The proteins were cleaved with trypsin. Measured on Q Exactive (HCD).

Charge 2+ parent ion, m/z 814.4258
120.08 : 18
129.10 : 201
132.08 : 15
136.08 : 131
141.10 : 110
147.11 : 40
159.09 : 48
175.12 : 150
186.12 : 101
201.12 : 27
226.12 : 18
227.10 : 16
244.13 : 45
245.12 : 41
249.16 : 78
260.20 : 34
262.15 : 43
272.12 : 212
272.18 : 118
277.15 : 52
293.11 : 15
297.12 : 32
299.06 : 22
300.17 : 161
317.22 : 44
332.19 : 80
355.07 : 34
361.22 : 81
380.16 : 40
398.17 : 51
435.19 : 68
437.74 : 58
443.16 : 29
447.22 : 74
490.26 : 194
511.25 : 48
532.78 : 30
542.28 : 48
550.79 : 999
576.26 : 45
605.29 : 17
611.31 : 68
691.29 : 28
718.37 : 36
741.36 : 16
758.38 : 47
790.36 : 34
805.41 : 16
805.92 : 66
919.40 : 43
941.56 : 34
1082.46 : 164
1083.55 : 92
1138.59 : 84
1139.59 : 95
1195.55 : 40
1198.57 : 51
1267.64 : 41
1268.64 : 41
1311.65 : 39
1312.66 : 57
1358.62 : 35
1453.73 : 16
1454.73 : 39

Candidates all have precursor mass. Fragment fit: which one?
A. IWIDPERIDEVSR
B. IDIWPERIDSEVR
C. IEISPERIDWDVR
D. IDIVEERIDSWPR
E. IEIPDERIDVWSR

IWIDPERIDEVSR, choice A. Matched b and y ions per candidate: 12 for A, 8 for B, 2 for C, 5 for D and 3 for E.

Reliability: 99%
Ions assigned: y1 = 175.12, y2 = 262.15, y3 = 361.22, y4 = 490.26, y5 = 605.29, y6 = 718.37, y7++ = 437.74, y9++ = 550.79, b2 = 300.17, b9 = 1138.59, b10 = 1267.64, b12 = 1453.73, y2-NH3 = 245.12, y9-NH3 = 1083.55, y9-NH3++ = 542.28, y10-NH3 = 1198.57, y11-NH3 = 1311.65, a2 = 272.18, prec-H2O++ = 805.41, internal-PE = 227.10, internal-PERID = 611.31, imm(W) = 159.09, b9 M+1 = 1139.59, b10 M+1 = 1268.64, y11-NH3 M+1 = 1312.66